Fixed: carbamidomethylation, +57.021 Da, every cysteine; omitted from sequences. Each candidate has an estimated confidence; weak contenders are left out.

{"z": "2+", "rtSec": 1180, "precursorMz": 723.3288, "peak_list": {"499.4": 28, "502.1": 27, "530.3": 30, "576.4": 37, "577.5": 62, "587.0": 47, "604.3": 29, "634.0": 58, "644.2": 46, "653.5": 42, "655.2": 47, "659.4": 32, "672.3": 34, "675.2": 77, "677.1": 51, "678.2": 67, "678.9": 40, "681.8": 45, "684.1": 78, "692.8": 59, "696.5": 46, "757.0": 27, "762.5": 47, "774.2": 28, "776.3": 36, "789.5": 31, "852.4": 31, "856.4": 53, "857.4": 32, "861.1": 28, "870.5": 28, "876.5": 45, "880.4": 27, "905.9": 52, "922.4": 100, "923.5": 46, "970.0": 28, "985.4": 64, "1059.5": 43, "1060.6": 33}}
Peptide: LCLHCSVDQEGK
Est. probability: 99%
Chemical formula: C58H96N18O21S2
Calculated mass: 1444.6439 Da
Precursor mass error: -0.6 ppm
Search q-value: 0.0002
Precursor neutral mass: 1444.643 Da
Stretches of unproven order: L1-C2, Q9-K12
Interpreted peaks:
530.3	y9++
576.4	y5
587.0	y10++
675.2	y6
684.1	b5
762.5	y7
870.5	b7
922.4	y8
923.5	y8 13C
985.4	b8
1059.5	y9
1060.6	y9 13C

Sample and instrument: Sample species: Homo sapiens. Experimental condition: material: blood plasma, immunodepleted of 14 abundant proteins. Digest: trypsin. Peptides were fragmented with CID and the spectra were recorded on LTQ Orbitrap Elite. Low-resolution MS/MS; allow 0.5 m/z on fragment masses.